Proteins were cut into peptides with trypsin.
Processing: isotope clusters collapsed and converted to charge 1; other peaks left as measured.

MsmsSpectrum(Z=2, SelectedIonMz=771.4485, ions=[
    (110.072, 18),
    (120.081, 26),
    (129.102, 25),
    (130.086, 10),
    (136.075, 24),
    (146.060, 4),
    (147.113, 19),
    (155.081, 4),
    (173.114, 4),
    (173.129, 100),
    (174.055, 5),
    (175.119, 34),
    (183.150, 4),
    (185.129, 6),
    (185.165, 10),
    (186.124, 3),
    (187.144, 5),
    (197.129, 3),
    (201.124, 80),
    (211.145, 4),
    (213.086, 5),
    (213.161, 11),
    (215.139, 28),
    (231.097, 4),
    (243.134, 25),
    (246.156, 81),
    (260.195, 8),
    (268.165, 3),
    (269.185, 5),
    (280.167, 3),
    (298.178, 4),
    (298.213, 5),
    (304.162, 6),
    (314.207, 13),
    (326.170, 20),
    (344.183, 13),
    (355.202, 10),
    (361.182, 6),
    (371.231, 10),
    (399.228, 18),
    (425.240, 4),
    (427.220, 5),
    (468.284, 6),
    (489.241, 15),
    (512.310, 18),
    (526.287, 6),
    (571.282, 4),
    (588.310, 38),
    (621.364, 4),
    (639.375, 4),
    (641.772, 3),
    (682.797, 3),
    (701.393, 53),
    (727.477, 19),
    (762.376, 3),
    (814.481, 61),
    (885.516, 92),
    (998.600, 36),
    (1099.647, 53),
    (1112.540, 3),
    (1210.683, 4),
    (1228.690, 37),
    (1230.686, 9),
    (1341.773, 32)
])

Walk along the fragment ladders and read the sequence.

The 2+ precursor at m/z 771.4485 corresponds to a neutral mass of 1540.882 Da.

Reading the y ions from the C-terminus, with water plus a proton (19.018) as the start:
y1 175.119: +156.101 = R
y2 246.156: +71.037 = A
y3 361.182: +115.026 = D
y4 489.241: +128.059 = Q
y5 588.310: +99.069 = V
y6 701.393: +113.083 = L/I
y7 814.481: +113.088 = L/I
y8 885.516: +71.035 = A
y9 998.600: +113.084 = L/I
y10 1099.647: +101.047 = T
y11 1228.690: +129.043 = E
y12 1341.773: +113.083 = L/I
MH+ - last y ion: 200.12 = possibly L/I + S, or T + V

Starting from a proton (1.007), the b series reads from the N-terminus:
b2 201.124: +200.117 = possibly L/I + S, or T + V
b3 314.207: +113.083 = L/I

Sequence with mass gaps: (200.117 Da)LETLALLVQDAR. Leu and Ile weigh the same, so both are written L.

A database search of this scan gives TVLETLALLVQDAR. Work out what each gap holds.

Gap 200.117 -> TV (200.116)
Its calculated mass is 1540.882 Da, and the precursor gives 1540.882.

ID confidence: 99%
Peak identities: a2 (173.129), y1 (175.119), LA internal (185.129), VL-CO internal (185.165), TL-CO internal (187.144), TL-H2O internal (197.129), b2 (201.124), ET-H2O internal (213.086), VL internal (213.161), TL internal (215.139), ET internal (231.097), LE internal (243.134), y2 (246.156), LAL internal (298.213), b3 (314.207), LET-H2O internal (326.170), LET internal (344.183), y3 (361.182), y7-NH3++ (399.228), b4-H2O (425.240), y4 (489.241), b5-H2O (526.287), y5-NH3 (571.282), y5 (588.310), b6-H2O (639.375), y6 (701.393), y7 (814.481), y8 (885.516), y9 (998.600), y10 (1099.647), y11-H2O (1210.683), y11 (1228.690), y12 (1341.773)